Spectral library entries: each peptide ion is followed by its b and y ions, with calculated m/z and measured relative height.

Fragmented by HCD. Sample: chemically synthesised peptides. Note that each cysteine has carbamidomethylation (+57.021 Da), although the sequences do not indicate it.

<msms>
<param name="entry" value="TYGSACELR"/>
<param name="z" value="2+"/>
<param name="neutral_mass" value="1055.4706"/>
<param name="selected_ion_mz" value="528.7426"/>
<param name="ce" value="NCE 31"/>
<productMz>792.3669 265.1183 735.3454 175.1190 648.3134 577.2762 322.1397 288.2030 478.2187 955.4302 417.2456</productMz>
<height>100.0 16.0 12.0 10.0 10.0 9.0 6.0 5.0 4.0 4.0 3.0</height>
<annotation>"y7" "b2" "y6" "y1" "y5" "y4" "b3" "y2" "y8 2+" "y8" "y3"</annotation>
</msms>

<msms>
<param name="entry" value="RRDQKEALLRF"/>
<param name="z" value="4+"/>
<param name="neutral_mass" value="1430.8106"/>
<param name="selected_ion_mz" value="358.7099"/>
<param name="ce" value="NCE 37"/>
<productMz>435.2714 214.6219 342.6986 548.3555 407.2199 322.1874 619.3926 278.6512 428.2365 556.2950 157.1084 166.0863 271.8157 442.7385 748.4352 295.4948</productMz>
<height>100.0 62.0 37.0 33.0 25.0 24.0 20.0 19.0 13.0 12.0 11.0 10.0 9.0 9.0 4.0 3.0</height>
<annotation>"y3" "b3 2+" "b5 2+" "y4" "b6 2+" "y2" "y5" "b4 2+" "b3" "b4" "b2 2+" "y1" "b6 3+" "b7 2+" "y6" "b7 3+"</annotation>
</msms>

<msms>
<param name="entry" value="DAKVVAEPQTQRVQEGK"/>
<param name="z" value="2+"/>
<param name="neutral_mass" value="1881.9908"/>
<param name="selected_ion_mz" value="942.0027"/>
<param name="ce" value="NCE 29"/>
<productMz>1170.6226 414.2347 513.3031 713.3828 1370.7023 884.4892 315.1663 584.3402 1299.6652 1469.7706 784.9232 840.4392 848.9706 333.1768 461.2354 585.8149 735.3890 868.9500 945.5112 204.1343 716.4050 775.9179 844.4636</productMz>
<height>100.0 69.7 36.4 33.3 33.3 27.3 24.2 18.2 18.2 18.2 15.1 15.1 15.1 6.1 6.1 6.1 6.1 6.1 6.1 3.0 3.0 3.0 3.0</height>
<annotation>"y10" "b4" "b5" "b7" "y12" "y16 2+" "b3" "b6" "y11" "y13" "y14 2+" "b15 2+" "y15 2+" "y3" "y4" "y10 2+" "y13 2+" "b16 2+" "y8" "y2" "y6" "b14 2+" "y7"</annotation>
</msms>

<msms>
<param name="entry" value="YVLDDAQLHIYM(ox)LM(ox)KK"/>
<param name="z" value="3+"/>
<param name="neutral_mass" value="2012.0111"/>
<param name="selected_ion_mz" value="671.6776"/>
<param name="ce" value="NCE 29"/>
<productMz>875.9470 819.4049 263.1390 761.8915 925.4811 704.3780 1095.5690 845.4260 147.1128 275.2078 958.5100 376.2231 548.2881 604.8301 1208.6530 422.2432 668.8594 682.3626</productMz>
<height>100.0 27.0 26.0 12.0 9.0 7.0 6.0 5.0 4.0 4.0 3.0 2.0 2.0 2.0 2.0 1.0 1.0 1.0</height>
<annotation>"y14 2+" "y13 2+" "b2" "y12 2+" "y15 2+" "y11 2+" "y8" "y6" "y1" "y2" "y7" "b3" "y8 2+" "y9 2+" "y9" "y3" "y10 2+" "y5"</annotation>
</msms>

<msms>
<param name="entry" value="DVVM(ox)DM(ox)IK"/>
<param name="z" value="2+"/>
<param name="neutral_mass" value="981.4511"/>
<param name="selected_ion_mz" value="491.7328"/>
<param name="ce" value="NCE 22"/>
<productMz>384.6852 768.3630 215.1026 669.2946 522.2592 314.1711 147.1128 434.2194 461.2065 260.1969 407.2323 836.3528 723.2688</productMz>
<height>100.0 78.0 51.0 48.0 14.0 12.0 5.0 5.0 4.0 2.0 2.0 2.0 1.0</height>
<annotation>"y6 2+" "y6" "b2" "y5" "y4" "b3" "y1" "y7 2+" "b4" "y2" "y3" "b7" "b6"</annotation>
</msms>

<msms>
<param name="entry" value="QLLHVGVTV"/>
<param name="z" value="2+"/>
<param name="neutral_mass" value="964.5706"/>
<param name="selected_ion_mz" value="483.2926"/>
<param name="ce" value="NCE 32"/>
<productMz>219.1339 474.2922 118.0863 648.3828 747.4512 110.0706 492.2929 591.3613 724.4352 242.1499 611.3511 848.4988 324.6950 355.2340 424.7531 374.2292 837.5193</productMz>
<height>100.0 52.0 47.0 18.0 18.0 13.0 11.0 10.0 9.0 6.0 5.0 5.0 4.0 4.0 3.0 2.0 2.0</height>
<annotation>"y2" "y5" "y1" "b6" "b7" "H immonium" "b4" "b5" "y7" "b2" "y6" "b8" "b6 2+" "b3" "b8 2+" "b7 2+" "y8"</annotation>
</msms>

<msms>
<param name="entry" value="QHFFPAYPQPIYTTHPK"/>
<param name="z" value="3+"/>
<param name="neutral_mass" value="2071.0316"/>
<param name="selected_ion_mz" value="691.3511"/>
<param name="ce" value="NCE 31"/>
<productMz>956.5200 891.4148 746.3832 728.3515 478.7636 413.1932 244.1656 560.2616 1181.6313 266.1248 583.3198 381.2245 859.4672 591.3193 846.4145 1116.5261 482.2722 446.2110 329.1608 364.6794 607.2931 672.8510 988.4676 1084.5786 147.1128 494.7374 756.8959</productMz>
<height>100.0 47.0 34.0 26.0 21.0 17.0 15.0 15.0 11.0 10.0 10.0 8.0 8.0 7.0 7.0 5.0 4.0 3.0 2.0 2.0 2.0 2.0 2.0 2.0 1.0 1.0 1.0</height>
<annotation>"y8" "b7" "y6" "b6" "y8 2+" "b3" "y2" "b4" "y10" "b2" "y5" "y3" "y7" "y10 2+" "b14 2+" "b9" "y4" "b7 2+" "b5 2+" "b6 2+" "b10 2+" "y11 2+" "b8" "y9" "y1" "b8 2+" "y13 2+"</annotation>
</msms>

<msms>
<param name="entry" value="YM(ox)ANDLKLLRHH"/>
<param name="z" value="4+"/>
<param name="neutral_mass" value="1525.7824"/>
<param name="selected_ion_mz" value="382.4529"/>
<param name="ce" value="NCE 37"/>
<productMz>156.0768 675.4049 562.3209 402.2536 311.1060 338.2061 449.2368 803.4999 458.7956 293.1357 516.3091 573.3306 281.6641 306.1995 916.5839 608.8491 382.1431 611.2130 496.1860</productMz>
<height>100.0 57.0 48.0 25.0 20.0 17.0 16.0 16.0 9.0 8.0 6.0 6.0 5.0 5.0 4.0 3.0 2.0 2.0 1.0</height>
<annotation>"y1" "y5" "y4" "y6 2+" "b2" "y5 2+" "y3" "y6" "y7 2+" "y2" "y8 2+" "y9 2+" "y4 2+" "y7 3+" "y7" "y10 2+" "b3" "b5" "b4"</annotation>
</msms>

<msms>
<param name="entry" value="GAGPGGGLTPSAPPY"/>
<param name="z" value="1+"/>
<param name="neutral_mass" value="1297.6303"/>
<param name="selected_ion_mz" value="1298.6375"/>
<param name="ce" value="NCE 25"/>
<productMz>923.4581 631.3086 376.1867 668.3362 732.3563 852.4210 1170.5790 1020.5109 567.2885 1113.5575 447.2238 765.3890 902.4618</productMz>
<height>100.0 46.0 24.0 24.0 9.0 7.0 7.0 5.0 3.0 3.0 2.0 2.0 1.0</height>
<annotation>"b12" "y6" "y3" "b9" "y7" "b11" "y13" "b13" "b8" "y12" "y4" "b10" "y9"</annotation>
</msms>

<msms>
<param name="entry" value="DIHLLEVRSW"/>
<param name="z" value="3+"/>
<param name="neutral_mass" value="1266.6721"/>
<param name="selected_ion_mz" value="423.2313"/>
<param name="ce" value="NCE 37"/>
<productMz>366.1772 547.2987 676.3413 448.2303 479.2613 292.1292 789.4254 205.0972 592.3453 902.5094 520.2878 229.1183 721.3879</productMz>
<height>100.0 60.0 35.0 32.0 30.0 11.0 10.0 9.0 6.0 6.0 3.0 2.0 2.0</height>
<annotation>"b3" "y4" "y5" "y3" "b4" "y2" "y6" "y1" "b5" "y7" "y8 2+" "b2" "b6"</annotation>
</msms>

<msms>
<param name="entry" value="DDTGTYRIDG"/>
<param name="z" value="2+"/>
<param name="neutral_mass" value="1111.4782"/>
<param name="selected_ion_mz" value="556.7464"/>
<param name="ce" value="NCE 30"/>
<productMz>781.3839 231.0612 623.3148 882.4316 724.3624 191.0663 332.1089 460.2514 809.3424 922.4265 304.1503</productMz>
<height>100.0 59.0 55.0 46.0 39.0 16.0 16.0 14.0 11.0 8.0 4.0</height>
<annotation>"y7" "b2" "y5" "y8" "y6" "y2" "b3" "y4" "b7" "b8" "y3"</annotation>
</msms>

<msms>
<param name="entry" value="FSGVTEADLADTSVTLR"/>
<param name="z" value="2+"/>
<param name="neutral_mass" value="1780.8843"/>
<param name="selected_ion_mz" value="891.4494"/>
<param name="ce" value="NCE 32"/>
<productMz>1391.7013 862.4629 1161.6110 1090.5739 676.3988 975.5469 791.4258 1290.6536 292.1292 235.1077 175.1190 389.2507 391.1976 575.3511 492.2453 288.2030 488.3191 621.2878 807.3519 1547.7911 692.3250 774.3992 1490.7697 920.4360 991.4731 1634.8231</productMz>
<height>100.0 95.0 85.0 82.0 74.0 66.0 60.0 55.0 54.0 31.0 27.0 26.0 17.0 17.0 11.0 9.0 9.0 7.0 6.0 6.0 5.0 3.0 3.0 2.0 1.0 1.0</height>
<annotation>"y13" "y8" "y11" "y10" "y6" "y9" "y7" "y12" "b3" "b2" "y1" "y3" "b4" "y5" "b5" "y2" "y4" "b6" "b8" "y15" "b7" "y15 2+" "y14" "b9" "b10" "y16"</annotation>
</msms>

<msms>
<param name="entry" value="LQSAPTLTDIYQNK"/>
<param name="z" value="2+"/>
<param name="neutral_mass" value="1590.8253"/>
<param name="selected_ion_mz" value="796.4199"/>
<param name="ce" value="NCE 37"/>
<productMz>242.1499 552.2776 329.1819 261.1557 1192.6208 665.3617 389.2143 881.4363 780.3887 994.5204 1095.5681 1350.6899 147.1128 596.8140 1263.6580 400.2191</productMz>
<height>100.0 58.0 44.0 34.0 28.0 22.0 17.0 17.0 13.0 9.0 7.0 7.0 5.0 4.0 4.0 3.0</height>
<annotation>"b2" "y4" "b3" "y2" "y10" "y5" "y3" "y7" "y6" "y8" "y9" "y12" "y1" "y10 2+" "y11" "b4"</annotation>
</msms>

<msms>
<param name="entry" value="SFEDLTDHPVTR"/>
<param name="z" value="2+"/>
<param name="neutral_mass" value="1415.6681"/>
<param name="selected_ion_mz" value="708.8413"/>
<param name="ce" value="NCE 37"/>
<productMz>609.3467 472.2878 235.1077 825.4213 175.1190 938.5054 1182.5750 479.1772 724.3737 1053.5323 364.1503 276.1666 413.2143 375.2350 527.2698 469.7563</productMz>
<height>100.0 62.1 35.6 25.3 17.2 16.1 16.1 14.9 12.6 12.6 6.9 4.6 4.6 3.4 3.4 2.3</height>
<annotation>"y5" "y4" "b2" "y7" "y1" "y8" "y10" "b4" "y6" "y9" "b3" "y2" "y7 2+" "y3" "y9 2+" "y8 2+"</annotation>
</msms>